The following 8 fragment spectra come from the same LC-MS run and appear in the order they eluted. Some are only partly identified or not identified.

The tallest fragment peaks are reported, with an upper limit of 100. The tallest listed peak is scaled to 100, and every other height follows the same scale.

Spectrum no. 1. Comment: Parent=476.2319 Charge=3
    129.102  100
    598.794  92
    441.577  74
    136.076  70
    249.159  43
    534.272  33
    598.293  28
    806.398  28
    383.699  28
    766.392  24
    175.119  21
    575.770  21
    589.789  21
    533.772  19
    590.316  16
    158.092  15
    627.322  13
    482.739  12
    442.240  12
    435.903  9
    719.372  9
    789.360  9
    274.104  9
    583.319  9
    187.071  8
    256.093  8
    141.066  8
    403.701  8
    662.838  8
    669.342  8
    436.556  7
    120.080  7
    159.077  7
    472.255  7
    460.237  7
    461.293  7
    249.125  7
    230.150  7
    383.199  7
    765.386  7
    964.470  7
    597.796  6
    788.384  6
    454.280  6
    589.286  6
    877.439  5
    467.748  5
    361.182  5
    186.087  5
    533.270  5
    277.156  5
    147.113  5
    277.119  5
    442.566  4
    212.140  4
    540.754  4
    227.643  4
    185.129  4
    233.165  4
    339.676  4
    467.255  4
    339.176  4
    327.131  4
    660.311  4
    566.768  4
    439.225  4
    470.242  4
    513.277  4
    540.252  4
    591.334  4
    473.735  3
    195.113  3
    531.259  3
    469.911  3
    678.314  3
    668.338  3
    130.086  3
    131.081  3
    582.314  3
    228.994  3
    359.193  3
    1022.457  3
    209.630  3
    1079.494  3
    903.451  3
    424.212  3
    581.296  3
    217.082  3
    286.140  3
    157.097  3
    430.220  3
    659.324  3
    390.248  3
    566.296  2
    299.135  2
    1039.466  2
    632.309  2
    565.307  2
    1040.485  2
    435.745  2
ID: YIADSASEEASRK, very high
Backbone bonds with an ion: 10 of 12
Peak identities: 129.102 [y1-18]; 130.086 [y1-17]; 136.076 [imm Y]; 147.113 [y1]; 249.159 [a2]; 256.093 [int. ADS-18]; 274.104 [int. ADS]; 277.156 [b2]; 390.248 [y3]; 403.701 [y7(2+)]; 430.220 [y8-18(2+)]; 439.225 [y8(2+)]; 473.735 [y9-18(2+)]; 482.739 [y9(2+)]; 540.252 [y10(2+)]; 540.754 [y10(2+)+i]; 566.768 [y11-18(2+)]; 575.770 [y11(2+)]; 590.316 [y5]; 632.309 [y12(2+)]; 719.372 [y6]; 788.384 [y7-18]; 789.360 [y7-17]; 806.398 [y7]; 877.439 [y8]; 964.470 [y9]; 1079.494 [y10]

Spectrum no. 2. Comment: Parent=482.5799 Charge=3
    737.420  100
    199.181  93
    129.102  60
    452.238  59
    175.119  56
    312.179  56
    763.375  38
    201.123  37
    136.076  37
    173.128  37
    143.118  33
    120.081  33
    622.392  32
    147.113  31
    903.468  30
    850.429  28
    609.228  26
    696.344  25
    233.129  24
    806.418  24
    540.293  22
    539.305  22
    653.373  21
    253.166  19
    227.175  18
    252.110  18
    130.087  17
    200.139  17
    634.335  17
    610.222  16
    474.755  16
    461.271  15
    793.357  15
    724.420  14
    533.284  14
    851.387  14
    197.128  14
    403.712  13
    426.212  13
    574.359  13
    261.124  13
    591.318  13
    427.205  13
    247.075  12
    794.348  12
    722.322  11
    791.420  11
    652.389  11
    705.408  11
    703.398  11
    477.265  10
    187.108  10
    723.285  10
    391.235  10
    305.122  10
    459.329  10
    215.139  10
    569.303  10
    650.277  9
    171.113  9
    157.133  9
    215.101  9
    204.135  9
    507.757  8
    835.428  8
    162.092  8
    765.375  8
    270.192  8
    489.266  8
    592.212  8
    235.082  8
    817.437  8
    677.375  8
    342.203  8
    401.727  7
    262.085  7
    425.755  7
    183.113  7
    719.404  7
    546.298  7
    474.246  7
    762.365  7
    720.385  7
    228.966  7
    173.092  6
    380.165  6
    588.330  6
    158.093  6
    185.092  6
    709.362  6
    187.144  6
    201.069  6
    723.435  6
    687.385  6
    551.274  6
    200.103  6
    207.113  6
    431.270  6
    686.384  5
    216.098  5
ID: NHQNDLAILN[Deamidated]HR, very high
Backbone bonds with an ion: 9 of 11
Peak identities: 158.093 [y1-17]; 175.119 [y1]; 235.082 [b2-17]; 252.110 [b2]; 305.122 [b5(2+)]; 312.179 [y2]; 380.165 [b3]; 427.205 [y3]; 540.293 [y4]; 592.212 [b5-17]; 653.373 [y5]; 722.322 [b6]; 724.420 [y6]; 793.357 [b7]

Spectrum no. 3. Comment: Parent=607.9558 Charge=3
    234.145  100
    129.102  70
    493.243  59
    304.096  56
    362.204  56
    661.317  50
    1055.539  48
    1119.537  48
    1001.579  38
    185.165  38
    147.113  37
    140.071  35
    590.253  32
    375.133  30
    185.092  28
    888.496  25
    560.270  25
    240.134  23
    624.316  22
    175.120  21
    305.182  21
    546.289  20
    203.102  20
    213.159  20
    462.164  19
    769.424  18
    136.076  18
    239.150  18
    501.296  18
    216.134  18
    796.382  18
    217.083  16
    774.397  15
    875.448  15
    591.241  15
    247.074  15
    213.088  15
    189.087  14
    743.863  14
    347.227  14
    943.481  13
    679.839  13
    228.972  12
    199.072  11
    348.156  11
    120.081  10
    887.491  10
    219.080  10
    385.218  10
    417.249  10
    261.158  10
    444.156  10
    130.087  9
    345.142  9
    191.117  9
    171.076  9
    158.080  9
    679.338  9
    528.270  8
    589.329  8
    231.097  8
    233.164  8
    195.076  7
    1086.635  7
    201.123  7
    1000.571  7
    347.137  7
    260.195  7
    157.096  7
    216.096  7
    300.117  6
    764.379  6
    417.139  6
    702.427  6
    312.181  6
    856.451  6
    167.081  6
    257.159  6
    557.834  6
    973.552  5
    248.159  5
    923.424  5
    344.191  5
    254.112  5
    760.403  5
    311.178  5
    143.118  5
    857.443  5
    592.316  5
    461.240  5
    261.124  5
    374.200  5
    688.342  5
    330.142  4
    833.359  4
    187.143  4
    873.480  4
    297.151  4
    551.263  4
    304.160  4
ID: no confident match

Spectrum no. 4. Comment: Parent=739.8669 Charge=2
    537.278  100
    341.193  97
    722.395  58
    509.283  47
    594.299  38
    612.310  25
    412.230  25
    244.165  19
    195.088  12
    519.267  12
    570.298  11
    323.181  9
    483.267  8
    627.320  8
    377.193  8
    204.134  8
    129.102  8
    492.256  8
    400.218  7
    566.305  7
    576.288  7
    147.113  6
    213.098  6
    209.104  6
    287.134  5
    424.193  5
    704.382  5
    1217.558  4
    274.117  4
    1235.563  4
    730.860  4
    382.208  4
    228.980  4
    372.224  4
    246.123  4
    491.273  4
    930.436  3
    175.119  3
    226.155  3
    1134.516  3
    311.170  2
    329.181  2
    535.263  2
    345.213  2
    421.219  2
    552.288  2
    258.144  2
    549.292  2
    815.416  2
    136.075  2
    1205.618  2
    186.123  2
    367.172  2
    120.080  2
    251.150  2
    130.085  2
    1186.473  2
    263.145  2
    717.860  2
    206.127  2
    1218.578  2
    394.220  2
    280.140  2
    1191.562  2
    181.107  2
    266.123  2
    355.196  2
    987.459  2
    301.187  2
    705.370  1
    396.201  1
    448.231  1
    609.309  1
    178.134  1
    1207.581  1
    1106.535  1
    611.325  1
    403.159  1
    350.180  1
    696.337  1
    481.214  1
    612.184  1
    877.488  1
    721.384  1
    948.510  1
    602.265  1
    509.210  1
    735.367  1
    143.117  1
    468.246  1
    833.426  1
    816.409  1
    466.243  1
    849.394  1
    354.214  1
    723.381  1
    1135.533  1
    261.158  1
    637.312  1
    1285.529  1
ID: SWEQAK[Methyl]ADGFTPK, high
Backbone bonds with an ion: 11 of 12
Peak identities: 120.080 [imm F]; 129.102 [y1-18]; 130.085 [y1-17]; 147.113 [y1]; 226.155 [y2-18]; 244.165 [y2]; 246.123 [a2]; 274.117 [b2]; 345.213 [y3]; 403.159 [b3]; 466.243 [y9-17(2+)]; 549.292 [y5]; 594.299 [y11-18(2+)]; 602.265 [b5]; 730.860 [prec-18(2+)]; 735.367 [y7]; 815.416 [b7]; 877.488 [y8]; 930.436 [b8]; 948.510 [y9]; 987.459 [b9]; 1134.516 [b10]; 1205.618 [y11]; 1207.581 [a11]; 1217.558 [b11-18]; 1235.563 [b11]

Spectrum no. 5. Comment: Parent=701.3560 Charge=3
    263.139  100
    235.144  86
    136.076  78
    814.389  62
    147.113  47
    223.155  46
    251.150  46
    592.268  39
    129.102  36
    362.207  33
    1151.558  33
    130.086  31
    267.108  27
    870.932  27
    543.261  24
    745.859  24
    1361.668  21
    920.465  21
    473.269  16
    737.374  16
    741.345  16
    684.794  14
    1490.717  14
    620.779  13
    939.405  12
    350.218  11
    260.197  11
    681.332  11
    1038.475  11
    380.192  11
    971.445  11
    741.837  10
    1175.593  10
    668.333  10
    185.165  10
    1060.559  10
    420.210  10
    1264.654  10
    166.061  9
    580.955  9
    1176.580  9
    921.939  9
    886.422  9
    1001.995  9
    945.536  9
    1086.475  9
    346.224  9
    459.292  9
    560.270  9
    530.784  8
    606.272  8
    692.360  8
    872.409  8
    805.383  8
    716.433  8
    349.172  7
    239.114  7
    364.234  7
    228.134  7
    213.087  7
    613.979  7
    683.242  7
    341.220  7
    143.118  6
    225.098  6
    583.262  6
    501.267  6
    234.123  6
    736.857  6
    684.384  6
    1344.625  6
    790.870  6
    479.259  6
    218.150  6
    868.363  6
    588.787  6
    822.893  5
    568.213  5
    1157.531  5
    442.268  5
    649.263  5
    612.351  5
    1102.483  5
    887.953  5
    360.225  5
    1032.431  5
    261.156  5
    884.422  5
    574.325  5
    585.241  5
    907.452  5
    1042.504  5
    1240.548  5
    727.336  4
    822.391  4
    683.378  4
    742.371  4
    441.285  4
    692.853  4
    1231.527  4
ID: VYVIHEWDDTQK[Methyl]DQALK, moderate or VYVIHEWDDTQKD[Methyl]QALK, very low
Localization is not certain.
Peak identities, taking the likeliest candidate: 129.102 [y1-18]; 130.086 [y1-17]; 136.076 [imm Y]; 147.113 [y1]; 223.155 [int. IH-28]; 235.144 [a2]; 239.114 [int. HE-28]; 251.150 [int. IH]; 260.197 [y2]; 263.139 [b2]; 267.108 [int. HE]; 350.218 [int. VIH]; 362.207 [b3]; 380.192 [int. IHE]; 441.285 [y4-18]; 442.268 [y4-17]; 459.292 [y4]; 473.269 [y8(2+)]; 479.259 [int. VIHE]; 530.784 [y9(2+)]; 568.213 [int. HEWD]; 574.325 [y5]; 580.955 [y14(3+)]; 612.351 [b5]; 613.979 [y15(3+)]; 620.779 [b10-18(2+)]; 668.333 [y16(3+)]; 681.332 [y11(2+)]; 716.433 [y6]; 736.857 [y12-18(2+)]; 745.859 [y12(2+)]; 805.383 [y13-18(2+)]; 814.389 [y13(2+)]; 822.391 [b13(2+)]; 822.893 [b13(2+)+i]; 870.932 [y14(2+)]; 886.422 [b14(2+)]; 920.465 [y15(2+)]; 921.939 [b15(2+)]; 945.536 [y8]; 1001.995 [y16(2+)]; 1042.504 [b8]; 1060.559 [y9]; 1157.531 [b9]; 1175.593 [y10]; 1361.668 [y11]; 1490.717 [y12]

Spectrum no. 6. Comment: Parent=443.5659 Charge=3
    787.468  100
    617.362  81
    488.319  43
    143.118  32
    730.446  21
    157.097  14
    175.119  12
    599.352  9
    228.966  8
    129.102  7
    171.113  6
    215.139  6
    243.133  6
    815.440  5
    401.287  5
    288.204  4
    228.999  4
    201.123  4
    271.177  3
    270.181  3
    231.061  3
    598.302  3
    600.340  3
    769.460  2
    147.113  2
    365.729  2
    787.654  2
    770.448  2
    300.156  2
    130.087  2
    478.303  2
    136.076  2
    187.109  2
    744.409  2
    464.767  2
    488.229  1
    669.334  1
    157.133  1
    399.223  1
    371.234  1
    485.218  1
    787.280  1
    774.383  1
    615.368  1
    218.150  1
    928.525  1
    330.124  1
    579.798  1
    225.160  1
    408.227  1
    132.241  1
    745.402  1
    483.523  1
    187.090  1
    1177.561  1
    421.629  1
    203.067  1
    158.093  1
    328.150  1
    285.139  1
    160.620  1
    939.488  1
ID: GIDDIAQ[Deamidated]HFLAK, high
Backbone bonds with an ion: 8 of 11
Peak identities: 129.102 [y1-18]; 130.087 [y1-17]; 143.118 [a2]; 147.113 [y1]; 171.113 [b2]; 201.123 [y2-17]; 218.150 [y2]; 408.227 [y7(2+)]; 464.767 [y8(2+)]; 478.303 [y4]; 579.798 [y10(2+)]; 615.368 [y5]; 744.409 [y6]; 815.440 [y7]; 928.525 [y8]

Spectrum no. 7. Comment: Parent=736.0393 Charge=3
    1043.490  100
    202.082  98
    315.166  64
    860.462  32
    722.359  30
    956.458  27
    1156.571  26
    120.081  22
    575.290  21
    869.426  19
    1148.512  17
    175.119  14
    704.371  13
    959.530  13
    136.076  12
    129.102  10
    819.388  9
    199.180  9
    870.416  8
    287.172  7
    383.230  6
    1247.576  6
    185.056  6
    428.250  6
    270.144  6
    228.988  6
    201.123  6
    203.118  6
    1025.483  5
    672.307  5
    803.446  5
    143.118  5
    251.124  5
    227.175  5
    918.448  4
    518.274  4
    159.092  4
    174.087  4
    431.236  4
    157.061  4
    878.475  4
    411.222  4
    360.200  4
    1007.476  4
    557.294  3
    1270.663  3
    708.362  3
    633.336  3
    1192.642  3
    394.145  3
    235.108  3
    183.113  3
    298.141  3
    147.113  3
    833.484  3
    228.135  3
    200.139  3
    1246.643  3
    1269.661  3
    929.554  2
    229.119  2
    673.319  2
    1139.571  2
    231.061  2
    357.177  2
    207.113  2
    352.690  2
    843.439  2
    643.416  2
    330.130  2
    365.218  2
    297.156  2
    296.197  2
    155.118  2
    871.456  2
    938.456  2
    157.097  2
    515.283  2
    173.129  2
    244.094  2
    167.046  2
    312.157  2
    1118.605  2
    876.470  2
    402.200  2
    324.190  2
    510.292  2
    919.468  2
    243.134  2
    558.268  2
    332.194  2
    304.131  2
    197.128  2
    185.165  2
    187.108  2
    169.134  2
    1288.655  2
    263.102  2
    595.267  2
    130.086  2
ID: not identified

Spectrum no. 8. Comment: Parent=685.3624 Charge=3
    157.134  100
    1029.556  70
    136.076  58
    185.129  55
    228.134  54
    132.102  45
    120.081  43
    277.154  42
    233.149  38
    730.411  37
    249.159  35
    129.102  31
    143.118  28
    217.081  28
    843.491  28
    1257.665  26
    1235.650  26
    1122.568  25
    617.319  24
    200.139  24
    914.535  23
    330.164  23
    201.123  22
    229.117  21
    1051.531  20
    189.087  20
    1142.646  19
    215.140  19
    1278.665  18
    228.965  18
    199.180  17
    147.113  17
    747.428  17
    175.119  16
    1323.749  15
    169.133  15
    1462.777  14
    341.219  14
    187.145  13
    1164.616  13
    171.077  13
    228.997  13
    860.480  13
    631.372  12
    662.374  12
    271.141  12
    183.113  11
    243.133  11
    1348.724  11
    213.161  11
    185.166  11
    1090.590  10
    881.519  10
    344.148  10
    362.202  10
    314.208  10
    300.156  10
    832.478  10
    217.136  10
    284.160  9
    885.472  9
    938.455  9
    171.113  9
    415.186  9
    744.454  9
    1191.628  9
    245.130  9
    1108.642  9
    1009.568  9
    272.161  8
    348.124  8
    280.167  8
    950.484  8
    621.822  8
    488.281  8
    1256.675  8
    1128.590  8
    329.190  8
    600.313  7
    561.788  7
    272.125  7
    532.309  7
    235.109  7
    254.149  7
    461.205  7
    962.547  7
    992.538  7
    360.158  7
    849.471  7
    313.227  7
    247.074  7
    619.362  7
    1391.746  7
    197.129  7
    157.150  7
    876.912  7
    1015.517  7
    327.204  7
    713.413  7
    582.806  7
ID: ALSTTE[Methyl]FTKELINIMDTL, very low or ALSTTEFTK[Methyl]ELINIMDTL, very low
Localization is not certain.
Peak identities, taking the likeliest candidate: 120.081 [imm F]; 132.102 [y1]; 157.134 [a2]; 185.129 [b2]; 215.140 [y2-18]; 233.149 [y2]; 254.149 [b3-18]; 272.161 [b3]; 330.164 [y3-18]; 341.219 [int. LIN]; 348.124 [int. MDT]; 360.158 [int. IMD]; 461.205 [y4-18]; 561.788 [b10(2+)]; 617.319 [b6]; 1122.568 [b10]; 1235.650 [b11]; 1348.724 [b12]; 1462.777 [b13]

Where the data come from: Recorded for this sample: organism: Metallosphaera javensis; material: whole cells; treatment: none (host monoculture). The digesting enzyme was trypsin. The instrument in this experiment was Orbitrap Exploris 480; ions were fragmented by HCD.